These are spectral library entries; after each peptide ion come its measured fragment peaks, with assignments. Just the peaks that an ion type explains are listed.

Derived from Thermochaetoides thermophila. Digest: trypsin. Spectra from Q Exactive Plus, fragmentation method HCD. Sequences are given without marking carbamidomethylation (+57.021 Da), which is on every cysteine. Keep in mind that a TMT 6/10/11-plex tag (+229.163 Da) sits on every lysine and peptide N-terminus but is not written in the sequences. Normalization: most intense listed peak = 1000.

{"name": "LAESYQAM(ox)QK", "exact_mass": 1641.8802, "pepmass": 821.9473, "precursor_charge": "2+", "peakList": [[789.9468, 1000, "parent-CH4SO^2+"], [230.1696, 123, "cleaved tag"], [343.2533, 58, "b1"], [921.4868, 54, "b6"], [543.3330, 53, "b3"], [992.5237, 52, "b7"], [1236.6392, 50, "y9-CH4SO"], [376.2747, 47, "y1"], [1036.5609, 45, "y7-CH4SO"], [414.2901, 40, "b2"], [630.3652, 37, "b4"], [658.4081, 35, "y4-CH4SO"], [587.3707, 34, "y3-CH4SO"], [504.3325, 34, "y2"], [793.4272, 32, "b5"], [315.2583, 32, "a1"], [1165.6041, 31, "y8-CH4SO"], [765.4331, 26, "a5"], [786.4656, 23, "y5-CH4SO"], [949.5290, 22, "y6-CH4SO"], [1075.5588, 19, "b8-CH4SO"], [813.4381, 19, "parent-NH3^2+"], [893.4917, 18, "a6"], [722.4058, 16, "y4"]]}
Reliability: confident, 99%